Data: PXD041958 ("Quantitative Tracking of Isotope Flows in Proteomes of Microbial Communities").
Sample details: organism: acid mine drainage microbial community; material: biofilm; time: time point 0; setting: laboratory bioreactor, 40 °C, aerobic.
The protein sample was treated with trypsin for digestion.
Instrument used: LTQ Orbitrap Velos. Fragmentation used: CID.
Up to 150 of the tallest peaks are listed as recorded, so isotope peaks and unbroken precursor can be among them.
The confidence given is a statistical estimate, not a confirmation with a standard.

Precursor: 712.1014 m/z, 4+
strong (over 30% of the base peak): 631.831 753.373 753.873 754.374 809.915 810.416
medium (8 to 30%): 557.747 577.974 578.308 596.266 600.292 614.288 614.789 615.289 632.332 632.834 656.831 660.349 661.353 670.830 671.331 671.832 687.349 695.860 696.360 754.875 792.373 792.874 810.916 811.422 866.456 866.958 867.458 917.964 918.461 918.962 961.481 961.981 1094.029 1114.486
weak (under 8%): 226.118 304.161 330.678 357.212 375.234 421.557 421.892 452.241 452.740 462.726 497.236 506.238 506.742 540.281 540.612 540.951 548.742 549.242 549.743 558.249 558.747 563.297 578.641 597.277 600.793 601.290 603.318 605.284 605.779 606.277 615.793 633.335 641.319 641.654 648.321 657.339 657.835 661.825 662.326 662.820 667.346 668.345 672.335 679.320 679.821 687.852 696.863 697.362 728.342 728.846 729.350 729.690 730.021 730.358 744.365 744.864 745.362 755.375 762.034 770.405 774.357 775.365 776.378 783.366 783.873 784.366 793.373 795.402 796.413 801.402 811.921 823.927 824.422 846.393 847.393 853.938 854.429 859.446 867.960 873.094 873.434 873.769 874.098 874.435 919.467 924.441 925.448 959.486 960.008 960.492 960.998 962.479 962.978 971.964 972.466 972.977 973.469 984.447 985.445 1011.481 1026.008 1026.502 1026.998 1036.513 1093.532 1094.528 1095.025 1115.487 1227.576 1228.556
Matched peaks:
375.234,y3
563.297,y5
660.349,y6
330.678,y6²⁺
452.241,y8²⁺
631.831,y11²⁺
421.557,y11³⁺
695.860,y12²⁺
753.373,y13²⁺
809.915,y14²⁺
540.281,y14³⁺
866.456,y15²⁺
577.974,y15³⁺
917.964,y16²⁺
961.481,y17²⁺
641.319,y17³⁺
1026.008,y18²⁺
873.094,y22³⁺
357.212,b3
667.346,b5
795.402,b6
924.441,b7
462.726,b7²⁺
1011.481,b8
506.238,b8²⁺
1114.486,b9
557.747,b9²⁺
1227.576,b10
614.288,b10²⁺
670.830,b11²⁺
728.342,b12²⁺
792.373,b13²⁺
971.964,b16²⁺
1093.532,b18²⁺
687.349,y12-NH3²⁺
744.365,y13-H2O²⁺
744.864,y13-NH3²⁺
801.402,y14-NH3²⁺
497.236,b8-H2O²⁺
548.742,b9-H2O²⁺
605.284,b10-H2O²⁺
605.779,b10-NH3²⁺
661.825,b11-H2O²⁺
783.366,b13-H2O²⁺
226.118,int(QP)
421.892,y11³⁺ isotope
452.740,y8²⁺ isotope
506.742,b8²⁺ isotope
540.612,y14³⁺ isotope
540.951,y14³⁺ 2nd isotope
549.242,b9-H2O²⁺ isotope
549.743,b9-H2O²⁺ 2nd isotope
558.249,b9²⁺ isotope
558.747,b9²⁺ 2nd isotope
578.308,y15³⁺ isotope
578.641,y15³⁺ 2nd isotope
606.277,b10-NH3²⁺ isotope
614.789,b10²⁺ isotope
615.289,b10²⁺ 2nd isotope
615.793,b10²⁺ 3rd isotope
632.332,y11²⁺ isotope
632.834,y11²⁺ 2nd isotope
633.335,y11²⁺ 3rd isotope
641.654,y17³⁺ isotope
661.353,y6 isotope
662.326,b11-H2O²⁺ isotope
668.345,b5 isotope
671.331,b11²⁺ isotope
671.832,b11²⁺ 2nd isotope
672.335,b11²⁺ 3rd isotope
687.852,y12-NH3²⁺ isotope
696.360,y12²⁺ isotope
696.863,y12²⁺ 2nd isotope
697.362,y12²⁺ 3rd isotope
728.846,b12²⁺ isotope
729.350,b12²⁺ 2nd isotope
745.362,y13-NH3²⁺ isotope
753.873,y13²⁺ isotope
754.374,y13²⁺ 2nd isotope
754.875,y13²⁺ 3rd isotope
783.873,b13-H2O²⁺ isotope
792.874,b13²⁺ isotope
793.373,b13²⁺ 2nd isotope
810.416,y14²⁺ isotope
810.916,y14²⁺ 2nd isotope
811.422,y14²⁺ 3rd isotope
866.958,y15²⁺ isotope
867.458,y15²⁺ 2nd isotope
867.960,y15²⁺ 3rd isotope
873.434,y22³⁺ isotope
873.769,y22³⁺ 2nd isotope
874.098,y22³⁺ 3rd isotope
918.461,y16²⁺ isotope
918.962,y16²⁺ 2nd isotope
919.467,y16²⁺ 3rd isotope
925.448,b7 isotope
961.981,y17²⁺ isotope
962.479,y17²⁺ 2nd isotope
962.978,y17²⁺ 3rd isotope
972.466,b16²⁺ isotope
1026.502,y18²⁺ isotope
1026.998,y18²⁺ 2nd isotope
1094.029,b18²⁺ isotope
1094.528,b18²⁺ 2nd isotope
1095.025,b18²⁺ 3rd isotope
1115.487,b9 isotope
Proposed sequence: LDKYFQESCLLDQPYVKDPGMTVR (99%)
Mods: none
Chemical formula: C127H197N31O39S2
Monoisotopic mass: 2844.3826 Da
Matched intensity: 88%
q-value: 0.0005